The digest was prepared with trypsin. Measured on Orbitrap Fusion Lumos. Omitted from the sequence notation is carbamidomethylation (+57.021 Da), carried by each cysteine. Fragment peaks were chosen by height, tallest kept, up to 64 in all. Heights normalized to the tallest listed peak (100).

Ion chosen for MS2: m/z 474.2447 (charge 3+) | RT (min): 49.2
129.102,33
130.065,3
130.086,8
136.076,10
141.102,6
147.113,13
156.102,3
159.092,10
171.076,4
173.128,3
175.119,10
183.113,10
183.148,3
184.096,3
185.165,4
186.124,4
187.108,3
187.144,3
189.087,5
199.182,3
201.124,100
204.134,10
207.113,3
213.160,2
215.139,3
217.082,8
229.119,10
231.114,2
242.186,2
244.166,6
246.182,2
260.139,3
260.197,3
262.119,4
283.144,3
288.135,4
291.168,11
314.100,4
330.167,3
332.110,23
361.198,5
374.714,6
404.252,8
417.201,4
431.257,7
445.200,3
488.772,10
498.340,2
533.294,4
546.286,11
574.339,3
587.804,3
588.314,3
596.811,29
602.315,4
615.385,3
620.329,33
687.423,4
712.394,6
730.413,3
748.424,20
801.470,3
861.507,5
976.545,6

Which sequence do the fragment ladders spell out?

For precursor m/z 474.2447 and charge 3+: neutral mass 1419.712 Da.

Start at 19.018 (water plus a proton) and follow the y series from the C-terminus:
y1 147.113: +128.095 = K
y2 204.134: +57.021 = G
y3 291.168: +87.034 = S
y4 404.252: +113.084 = L/I
y5 533.294: +129.042 = E
y6 620.329: +87.035 = S
y7 748.424: +128.095 = K
y8 861.507: +113.083 = L/I
y9 976.545: +115.038 = D
From the end of the y ladder to the whole peptide (MH+): 444.17 = a gap, left open

For the b series, read from the N-terminus and start from a proton (1.007):
b2 229.119: +228.112 = a gap, perhaps D + L/I, or E + V, or M + P
b3 330.167: +101.048 = T
b4 445.200: +115.033 = D

Partial sequence: (228.112 Da)TDDLKSELSGK. Any L could be I.

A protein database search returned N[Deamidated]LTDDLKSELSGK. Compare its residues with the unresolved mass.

228.112: N[Deamidated]L, 228.111 by calculation
The whole peptide comes to 1419.709 Da, against 1419.712 measured.

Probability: 98%
What each peak is: y1-H2O (129.102), y1-NH3 (130.086), y1 (147.113), y2-H2O (186.124), y2-NH3 (187.108), internal LT-CO (187.144), internal TD-CO (189.087), a2 (201.124), y2 (204.134), internal LT (215.139), internal TD (217.082), b2 (229.119), internal LK (242.186), y3 (291.168), internal TDD-H2O (314.100), b3 (330.167), internal TDD (332.110), y7²⁺ (374.714), y4 (404.252), a4 (417.201), y8²⁺ (431.257), b4 (445.200), y9²⁺ (488.772), y5 (533.294), y10²⁺ (546.286), y11-H2O²⁺ (587.804), y11²⁺ (596.811), y6-H2O (602.315), y6 (620.329), y7-H2O (730.413), y7 (748.424), y8 (861.507), y9 (976.545)